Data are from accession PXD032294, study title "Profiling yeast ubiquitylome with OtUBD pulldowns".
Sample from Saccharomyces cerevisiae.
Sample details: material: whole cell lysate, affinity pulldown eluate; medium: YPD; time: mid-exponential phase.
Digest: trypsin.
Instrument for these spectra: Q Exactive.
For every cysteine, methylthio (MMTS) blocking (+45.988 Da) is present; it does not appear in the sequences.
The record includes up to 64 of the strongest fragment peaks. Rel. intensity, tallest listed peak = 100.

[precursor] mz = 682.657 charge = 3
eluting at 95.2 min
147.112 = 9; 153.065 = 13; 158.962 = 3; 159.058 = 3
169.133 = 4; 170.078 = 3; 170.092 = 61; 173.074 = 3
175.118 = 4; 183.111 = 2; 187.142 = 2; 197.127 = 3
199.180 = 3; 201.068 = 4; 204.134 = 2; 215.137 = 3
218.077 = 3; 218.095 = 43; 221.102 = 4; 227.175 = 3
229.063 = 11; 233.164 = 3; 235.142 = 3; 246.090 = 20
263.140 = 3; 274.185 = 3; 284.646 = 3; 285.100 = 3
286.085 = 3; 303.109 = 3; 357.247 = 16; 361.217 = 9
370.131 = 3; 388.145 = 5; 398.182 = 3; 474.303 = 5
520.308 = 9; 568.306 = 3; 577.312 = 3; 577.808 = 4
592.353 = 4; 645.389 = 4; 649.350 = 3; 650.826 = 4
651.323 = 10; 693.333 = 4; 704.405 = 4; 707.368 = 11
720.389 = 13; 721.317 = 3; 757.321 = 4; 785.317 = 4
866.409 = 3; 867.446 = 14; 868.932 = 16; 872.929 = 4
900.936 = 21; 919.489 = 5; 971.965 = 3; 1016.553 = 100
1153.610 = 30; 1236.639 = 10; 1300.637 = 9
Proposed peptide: NMGGDSAIM[Oxidation]HPSQMVISVR
Assignment confidence: firm, 99%
Modifications: oxidation on M9; Theoretical neutral mass: 2044.9493 Da; Bond coverage: 12 of 18; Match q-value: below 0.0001; Species: Saccharomyces cerevisiae; Measured neutral mass: 2044.949 Da
Identified fragments: 175.118 = y1 | 218.095 = a2 | 229.063 = b2-NH3 | 246.090 = b2 | 274.185 = y2 | 285.100 = b3-H2O | 286.085 = b3-NH3 | 303.109 = b3 | 361.217 = y3 | 398.182 = int(IM[Oxidation]H) | 474.303 = y4 | 568.306 = y10-H2O++ | 577.312 = y10++ | 577.808 = y10++ isotope | 650.826 = y11++ | 704.405 = y6 | 707.368 = y12++ | 868.932 = y17-CH4SO++ | 900.936 = y17++ | 919.489 = y8 | 1016.553 = y9 | 1153.610 = y10 | 1236.639 = y11-CH4SO | 1300.637 = y11